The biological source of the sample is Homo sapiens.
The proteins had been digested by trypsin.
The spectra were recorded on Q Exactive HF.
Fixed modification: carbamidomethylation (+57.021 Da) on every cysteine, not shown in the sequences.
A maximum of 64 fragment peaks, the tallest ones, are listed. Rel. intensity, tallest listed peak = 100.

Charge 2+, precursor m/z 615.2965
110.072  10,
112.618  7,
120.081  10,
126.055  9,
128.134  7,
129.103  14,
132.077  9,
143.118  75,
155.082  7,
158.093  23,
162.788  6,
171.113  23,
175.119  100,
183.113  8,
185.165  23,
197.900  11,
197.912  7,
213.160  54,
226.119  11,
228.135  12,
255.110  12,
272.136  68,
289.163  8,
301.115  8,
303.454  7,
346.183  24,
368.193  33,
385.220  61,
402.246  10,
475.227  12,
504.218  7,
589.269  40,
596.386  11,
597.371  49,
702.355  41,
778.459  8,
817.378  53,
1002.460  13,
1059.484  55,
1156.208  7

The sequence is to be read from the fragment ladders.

Precursor m/z 615.2965 at 2+ works out to 1228.578 Da neutral mass.

With water plus a proton (19.018) as the starting point, the y ladder from the C-terminus reads:
y1 175.119: +156.101 = R
y2 289.163: +114.044 = N
y3 346.183: +57.020 = G
y4 475.227: +129.044 = E
y5 589.269: +114.042 = N
y6 702.355: +113.086 = L/I
y7 817.378: +115.023 = D
y9 1002.460: +185.082 = maybe A + N, or G + Q; order not shown
y10 1059.484: +57.024 = G
Subtract the last y ion from the whole peptide (MH+): 170.10 = maybe A + V, or G + L/I; order not shown

Reading the b ions from the N-terminus, with a proton (1.007) as the start:
b2 171.113: +170.106 = maybe A + V, or G + L/I; order not shown
b3 228.135: +57.022 = G

So far the sequence reads [170.106 Da]G[185.082 Da]DLNEGNR, with masses in place of the unread parts. Read L as L or I.

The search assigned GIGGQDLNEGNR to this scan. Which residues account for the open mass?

170.106: GI, 170.106 by calculation
185.082: GQ, 185.080 by calculation
Calculated mass 1228.580 Da; observed 1228.578 Da.

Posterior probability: 0.99
Ion assignments:
- 143.12: a2
- 158.09: y1-NH3
- 171.11: b2
- 175.12: y1
- 228.14: b3
- 272.14: y2-NH3
- 289.16: y2
- 301.12: internal-GQD
- 346.18: y3
- 475.23: y4
- 589.27: y5
- 702.36: y6
- 817.38: y7
- 1002.46: y9
- 1059.48: y10